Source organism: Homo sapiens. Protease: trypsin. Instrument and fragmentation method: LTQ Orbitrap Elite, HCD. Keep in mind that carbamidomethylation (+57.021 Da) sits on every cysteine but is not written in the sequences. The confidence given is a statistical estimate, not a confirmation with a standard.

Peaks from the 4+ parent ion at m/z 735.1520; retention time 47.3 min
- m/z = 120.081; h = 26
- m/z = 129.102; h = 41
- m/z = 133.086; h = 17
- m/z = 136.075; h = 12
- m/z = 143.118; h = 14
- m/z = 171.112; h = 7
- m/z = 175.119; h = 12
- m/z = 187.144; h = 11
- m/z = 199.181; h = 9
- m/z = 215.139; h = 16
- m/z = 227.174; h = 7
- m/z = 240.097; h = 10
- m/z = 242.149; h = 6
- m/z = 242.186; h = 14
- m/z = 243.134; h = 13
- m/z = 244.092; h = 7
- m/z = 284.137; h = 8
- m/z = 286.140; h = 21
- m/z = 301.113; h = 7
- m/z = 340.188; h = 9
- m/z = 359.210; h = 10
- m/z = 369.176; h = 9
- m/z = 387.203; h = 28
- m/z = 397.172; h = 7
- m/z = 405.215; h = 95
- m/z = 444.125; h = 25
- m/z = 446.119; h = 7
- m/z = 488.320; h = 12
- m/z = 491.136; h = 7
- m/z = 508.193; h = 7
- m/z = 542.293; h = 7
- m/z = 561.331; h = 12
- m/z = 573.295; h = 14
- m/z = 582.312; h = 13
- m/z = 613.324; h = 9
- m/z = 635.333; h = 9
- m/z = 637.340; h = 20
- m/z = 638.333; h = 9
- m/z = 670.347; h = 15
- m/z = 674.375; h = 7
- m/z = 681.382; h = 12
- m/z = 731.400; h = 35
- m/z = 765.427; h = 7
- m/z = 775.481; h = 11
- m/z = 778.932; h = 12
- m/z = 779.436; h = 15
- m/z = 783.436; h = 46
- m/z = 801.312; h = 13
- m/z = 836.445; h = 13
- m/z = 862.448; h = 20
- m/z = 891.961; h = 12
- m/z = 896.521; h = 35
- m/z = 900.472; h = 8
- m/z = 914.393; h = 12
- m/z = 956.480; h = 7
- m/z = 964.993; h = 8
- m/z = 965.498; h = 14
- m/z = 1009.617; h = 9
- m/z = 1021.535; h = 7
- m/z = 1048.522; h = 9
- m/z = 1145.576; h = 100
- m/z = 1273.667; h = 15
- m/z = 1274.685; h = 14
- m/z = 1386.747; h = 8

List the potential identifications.
GIDKQGALLLEQDGIIKPWMGGEISLR (confident)

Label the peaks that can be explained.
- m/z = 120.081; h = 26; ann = ?
- m/z = 129.102; h = 41; ann = ?
- m/z = 133.086; h = 17; ann = ?
- m/z = 136.075; h = 12; ann = ?
- m/z = 143.118; h = 14; ann = a2
- m/z = 171.112; h = 7; ann = b2
- m/z = 175.119; h = 12; ann = y1
- m/z = 187.144; h = 11; ann = ?
- m/z = 199.181; h = 9; ann = int. LL-CO
- m/z = 215.139; h = 16; ann = int. LE-CO
- m/z = 227.174; h = 7; ann = int. LL
- m/z = 240.097; h = 10; ann = ?
- m/z = 242.149; h = 6; ann = int. GAL
- m/z = 242.186; h = 14; ann = int. IK
- m/z = 243.134; h = 13; ann = int. LE
- m/z = 244.092; h = 7; ann = int. QD
- m/z = 284.137; h = 8; ann = int. PW
- m/z = 286.140; h = 21; ann = b3
- m/z = 301.113; h = 7; ann = int. QDG
- m/z = 340.188; h = 9; ann = ?
- m/z = 359.210; h = 10; ann = ?
- m/z = 369.176; h = 9; ann = ?
- m/z = 387.203; h = 28; ann = ?
- m/z = 397.172; h = 7; ann = ?
- m/z = 405.215; h = 95; ann = ?
- m/z = 444.125; h = 25; ann = ?
- m/z = 446.119; h = 7; ann = ?
- m/z = 488.320; h = 12; ann = y4
- m/z = 491.136; h = 7; ann = ?
- m/z = 508.193; h = 7; ann = ?
- m/z = 542.293; h = 7; ann = b5
- m/z = 561.331; h = 12; ann = ?
- m/z = 573.295; h = 14; ann = y10^2
- m/z = 582.312; h = 13; ann = ?
- m/z = 613.324; h = 9; ann = ?
- m/z = 635.333; h = 9; ann = ?
- m/z = 637.340; h = 20; ann = y11^2
- m/z = 638.333; h = 9; ann = ?
- m/z = 670.347; h = 15; ann = b7
- m/z = 674.375; h = 7; ann = y6
- m/z = 681.382; h = 12; ann = ?
- m/z = 731.400; h = 35; ann = y7
- m/z = 765.427; h = 7; ann = b8-H2O
- m/z = 775.481; h = 11; ann = ?
- m/z = 778.932; h = 12; ann = y14^2
- m/z = 779.436; h = 15; ann = y14^2 13C
- m/z = 783.436; h = 46; ann = b8
- m/z = 801.312; h = 13; ann = ?
- m/z = 836.445; h = 13; ann = y15^2
- m/z = 862.448; h = 20; ann = y8
- m/z = 891.961; h = 12; ann = y16-NH3^2
- m/z = 896.521; h = 35; ann = b9
- m/z = 900.472; h = 8; ann = y16^2
- m/z = 914.393; h = 12; ann = ?
- m/z = 956.480; h = 7; ann = y17-NH3^2
- m/z = 964.993; h = 8; ann = y17^2
- m/z = 965.498; h = 14; ann = y17^2 13C
- m/z = 1009.617; h = 9; ann = b10
- m/z = 1021.535; h = 7; ann = y18^2
- m/z = 1048.522; h = 9; ann = y9
- m/z = 1145.576; h = 100; ann = y10
- m/z = 1273.667; h = 15; ann = y11
- m/z = 1274.685; h = 14; ann = ?
- m/z = 1386.747; h = 8; ann = y12